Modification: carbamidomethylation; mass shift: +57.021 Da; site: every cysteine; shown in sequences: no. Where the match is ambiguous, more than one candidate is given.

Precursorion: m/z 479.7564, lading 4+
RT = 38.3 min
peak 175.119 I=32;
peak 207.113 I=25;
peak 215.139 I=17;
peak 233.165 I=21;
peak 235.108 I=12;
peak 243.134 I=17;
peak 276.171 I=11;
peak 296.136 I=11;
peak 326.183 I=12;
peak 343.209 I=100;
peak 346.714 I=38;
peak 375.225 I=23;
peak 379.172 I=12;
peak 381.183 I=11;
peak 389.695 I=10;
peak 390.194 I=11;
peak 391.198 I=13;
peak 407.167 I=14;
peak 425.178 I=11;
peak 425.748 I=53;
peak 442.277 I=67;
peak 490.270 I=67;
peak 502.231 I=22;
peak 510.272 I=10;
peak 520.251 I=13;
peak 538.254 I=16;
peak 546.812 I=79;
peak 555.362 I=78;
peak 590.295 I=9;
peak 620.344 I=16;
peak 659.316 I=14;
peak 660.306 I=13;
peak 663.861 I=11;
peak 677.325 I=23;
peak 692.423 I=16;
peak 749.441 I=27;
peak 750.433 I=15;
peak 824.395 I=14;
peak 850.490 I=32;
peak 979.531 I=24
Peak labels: y1 +R at 175.119, y3 +PA at 343.209, y4 +V at 442.277, y5 +L at 555.362, y6 +H at 692.423, y6++ at 346.714, y7 +G at 749.441, y7++ at 375.225, y8 +T at 850.490, y8++ at 425.748, y9 +E at 979.531, y9++ at 490.270, y10++ +I at 546.812, y11++ +F at 620.344, y12++ +S at 663.861, b2 +FK at 276.171, b3 +D at 391.198, b5 +AQ at 590.295, b6 +S at 677.325, b7 +F at 824.395, y3-NH3 at 326.183, b6-H2O at 659.316, int(SF-CO) at 207.113, int(IE-CO) at 215.139, int(SF) at 235.108, int(IE) at 243.134, int(TGH) at 296.136, int(ETGH) at 425.178, y7 isotope at 750.433
Peptide: FKDAQSFIETGHLVPAR
How sure: 0.99
Other contenders: nothing close
Mods: none
Precursor mass error: +0.7 ppm
Taxon: Photorhabdus laumondii
Order not shown by the fragments: F1-K2, A4-Q5, P15-A16

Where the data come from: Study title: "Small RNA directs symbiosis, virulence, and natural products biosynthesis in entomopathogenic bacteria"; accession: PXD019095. Species of origin: Photorhabdus laumondii. Proteins were proteolysed with trypsin. Note that the instrument was Q Exactive.